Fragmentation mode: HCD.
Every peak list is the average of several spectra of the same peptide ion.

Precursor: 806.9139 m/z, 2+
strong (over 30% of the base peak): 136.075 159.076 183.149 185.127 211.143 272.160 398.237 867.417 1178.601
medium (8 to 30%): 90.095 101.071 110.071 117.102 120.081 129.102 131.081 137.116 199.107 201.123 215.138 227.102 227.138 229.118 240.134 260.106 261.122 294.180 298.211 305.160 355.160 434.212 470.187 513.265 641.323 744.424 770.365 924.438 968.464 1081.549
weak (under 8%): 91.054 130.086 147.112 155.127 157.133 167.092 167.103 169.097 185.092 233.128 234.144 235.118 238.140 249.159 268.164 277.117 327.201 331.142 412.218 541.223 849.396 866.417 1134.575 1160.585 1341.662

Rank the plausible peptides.
* SAIYPLTPEQDAAAR[+10.0083]	almost certain

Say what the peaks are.
101.071	imm. Q
131.081	a2
136.075	imm. Y
159.076	b2
183.149	internal PL-CO
185.127	y1
199.107	internal TP
211.143	internal PL
215.138	internal LT
227.102	internal PE
233.128	internal YP-CO
261.122	internal YP
272.160	b3
327.201	y3
355.160	internal PEQ
398.237	y4
434.212	y8++
470.187	internal PEQD
513.265	y5
541.223	internal PEQDA
641.323	y6
770.365	y7
867.417	y8
968.464	y9
1081.549	y10
1160.585	y11-H2O
1178.601	y11
1341.662	y12

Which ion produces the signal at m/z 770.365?
The m/z 770.365 peak is y7, meaning the last 7 residues (EQDAAAR), charge 1+.

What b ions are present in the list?
b2 and b3.